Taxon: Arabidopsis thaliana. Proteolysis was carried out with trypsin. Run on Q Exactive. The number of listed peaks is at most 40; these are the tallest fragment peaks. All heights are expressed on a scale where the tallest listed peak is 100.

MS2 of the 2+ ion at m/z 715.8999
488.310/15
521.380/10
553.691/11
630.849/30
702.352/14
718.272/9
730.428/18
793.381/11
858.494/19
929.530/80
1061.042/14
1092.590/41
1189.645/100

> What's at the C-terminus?
The residue is lysine (K).

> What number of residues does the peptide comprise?
The peptide is 13 residues long.

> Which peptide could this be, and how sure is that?
#1 VAAPYAQELLDLK (secure, 99%)

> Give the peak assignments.
y4 488.31
y6 +EL 730.43
y7 +Q 858.49
y8 +A 929.53
y9 +Y 1092.59
y10 +P 1189.65
y11++ +A 630.85

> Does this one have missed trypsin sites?
No missed cleavages.

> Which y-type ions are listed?
y4, y6, y7, y8, y9, y10 and y11.